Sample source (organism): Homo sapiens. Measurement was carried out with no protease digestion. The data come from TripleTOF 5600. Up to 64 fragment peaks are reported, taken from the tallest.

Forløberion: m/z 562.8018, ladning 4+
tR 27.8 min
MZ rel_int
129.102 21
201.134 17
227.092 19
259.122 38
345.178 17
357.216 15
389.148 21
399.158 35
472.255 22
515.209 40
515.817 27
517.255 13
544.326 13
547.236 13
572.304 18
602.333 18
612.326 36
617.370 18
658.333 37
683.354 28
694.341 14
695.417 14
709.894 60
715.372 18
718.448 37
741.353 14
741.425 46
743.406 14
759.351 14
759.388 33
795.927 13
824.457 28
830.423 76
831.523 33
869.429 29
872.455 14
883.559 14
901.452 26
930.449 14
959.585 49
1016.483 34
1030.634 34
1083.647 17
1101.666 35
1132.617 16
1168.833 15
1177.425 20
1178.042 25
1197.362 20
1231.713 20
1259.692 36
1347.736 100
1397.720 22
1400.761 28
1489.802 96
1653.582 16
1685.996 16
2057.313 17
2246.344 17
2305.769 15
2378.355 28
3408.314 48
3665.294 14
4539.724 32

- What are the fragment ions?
  - 389.148: internal AADM
- 472.255: b4
- 515.817: y8++
- 658.333: b5
- 709.894: y12++
- 718.448: y5
- 759.388: b6
- 795.927: y14++
- 830.423: b7
- 831.523: y6
- 901.452: b8
- 959.585: y7
- 1016.483: b9
- 1030.634: y8
- 1083.647: y9-H2O
- 1101.666: y9
- 1347.736: y11
- 1400.761: y12-H2O
- 1489.802: y13

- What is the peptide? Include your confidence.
  DLRSWTAADMAAQITKRKW - very high